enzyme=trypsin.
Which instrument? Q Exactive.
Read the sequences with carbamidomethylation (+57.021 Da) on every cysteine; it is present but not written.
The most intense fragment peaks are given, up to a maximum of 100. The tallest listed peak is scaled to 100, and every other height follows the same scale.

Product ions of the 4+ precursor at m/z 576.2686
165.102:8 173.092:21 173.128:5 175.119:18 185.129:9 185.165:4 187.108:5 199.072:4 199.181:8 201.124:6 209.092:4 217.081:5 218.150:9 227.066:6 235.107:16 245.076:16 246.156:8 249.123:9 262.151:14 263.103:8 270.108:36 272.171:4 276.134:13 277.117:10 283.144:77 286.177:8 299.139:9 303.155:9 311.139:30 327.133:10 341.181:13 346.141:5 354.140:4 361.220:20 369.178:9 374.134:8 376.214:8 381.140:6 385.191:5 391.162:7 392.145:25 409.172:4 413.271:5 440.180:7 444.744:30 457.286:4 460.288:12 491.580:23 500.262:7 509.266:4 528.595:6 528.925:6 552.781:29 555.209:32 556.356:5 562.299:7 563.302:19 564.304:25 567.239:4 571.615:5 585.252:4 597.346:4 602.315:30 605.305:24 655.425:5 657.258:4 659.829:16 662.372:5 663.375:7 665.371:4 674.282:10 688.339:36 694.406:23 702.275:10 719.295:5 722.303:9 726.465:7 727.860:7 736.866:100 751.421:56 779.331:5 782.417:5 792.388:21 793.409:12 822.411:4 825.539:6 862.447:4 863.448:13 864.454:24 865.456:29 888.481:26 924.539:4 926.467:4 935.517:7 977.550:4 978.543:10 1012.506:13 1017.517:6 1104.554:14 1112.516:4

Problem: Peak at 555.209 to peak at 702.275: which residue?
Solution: A residue mass of 147.068, that of phenylalanine (F), matches the observed gap of 147.066.

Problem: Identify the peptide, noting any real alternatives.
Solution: {"YFEDFQPGDVSEHGPHVVSR": "99%"}

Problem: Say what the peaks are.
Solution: 736.866 (y14(2+)); 283.144 (a2); 751.421 (y7); 270.108 (PGD internal); 688.339 (y13(2+)); 555.209 (b4); 444.744 (y8(2+)); 602.315 (y11(2+)); 311.139 (b2); 552.781 (y10(2+)); 888.481 (y8); 392.145 (FED internal); 491.580 (y14(3+)); 694.406 (y6); 792.388 (y15-NH3(2+)); 361.220 (y3); 175.119 (y1); 235.107 (DF-CO internal); 659.829 (y12(2+)); 245.076 (ED internal); 1104.554 (y10); 262.151 (y2); 276.134 (FQ internal); 460.288 (y4); 702.275 (b5); 674.282 (a5); 277.117 (FE internal); 369.178 (PGDV internal); 249.123 (FE-CO internal); 263.103 (DF internal); 376.214 (y7(2+)); 374.134 (FED-H2O internal); 286.177 (VVS internal); 440.180 (b3); 727.860 (y14-H2O(2+)); 391.162 (DFQ internal); 500.262 (y9-H2O(2+)); 1017.517 (y9); 227.066 (ED-H2O internal); 187.108 (VS internal); 217.081 (SE internal); 354.140 (SEH internal); 509.266 (y9(2+)); 199.072 (SE-H2O internal); 597.346 (y5); 585.252 (PGDVSE internal)

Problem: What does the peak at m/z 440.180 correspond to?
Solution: At m/z 440.180 the ion is b3, which denotes the first 3 residues (YFE), charge 1+.

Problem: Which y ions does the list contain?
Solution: y1, y2, y3, y4, y5, y6, y7, y8, y9, y10, y11, y12, y13 and y14.

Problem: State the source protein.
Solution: MaoC domain protein (MXAN_2040, Q1DAQ4), residues 3 to 22.

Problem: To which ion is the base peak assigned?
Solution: m/z 736.866 corresponds to y14(2+), i.e. the last 14 residues (PGDVSEHGPHVVSR), charge 2+.